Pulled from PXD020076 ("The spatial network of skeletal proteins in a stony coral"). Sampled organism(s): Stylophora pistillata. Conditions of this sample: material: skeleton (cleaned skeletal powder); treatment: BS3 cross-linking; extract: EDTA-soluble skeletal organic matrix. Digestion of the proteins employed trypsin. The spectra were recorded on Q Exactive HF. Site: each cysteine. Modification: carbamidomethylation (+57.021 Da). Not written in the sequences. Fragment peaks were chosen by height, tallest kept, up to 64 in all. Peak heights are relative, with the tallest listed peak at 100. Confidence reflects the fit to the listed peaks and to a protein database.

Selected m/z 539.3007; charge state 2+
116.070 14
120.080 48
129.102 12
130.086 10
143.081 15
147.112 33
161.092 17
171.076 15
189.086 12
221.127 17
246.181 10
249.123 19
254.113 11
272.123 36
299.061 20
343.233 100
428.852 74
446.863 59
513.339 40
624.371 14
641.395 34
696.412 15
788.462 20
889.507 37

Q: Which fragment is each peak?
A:
y1 +K: 147.112
y2 +V: 246.181
y3 +P: 343.233
y5 +GL: 513.339
y6 +Q: 641.395
y7 +F: 788.462
y8 +T: 889.507
b2 +ST: 189.086
y1-18: 129.102
y1-17: 130.086
y6-17: 624.371
b2-18: 171.076
b3-18: 272.123
a2: 161.092
TF-28 internal: 221.127
TF internal: 249.123
imm. F: 120.080

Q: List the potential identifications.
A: STTFQGLPVK
P(correct): 0.99

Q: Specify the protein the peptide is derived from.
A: Uncharacterized protein (AWC38_SpisGene4292, A0A2B4SPA7), residues 367 to 376.

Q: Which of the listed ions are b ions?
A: b2.

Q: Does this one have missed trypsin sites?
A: There are none.

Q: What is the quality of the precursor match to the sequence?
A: Computed m/z 539.3006, giving +0.2 ppm error.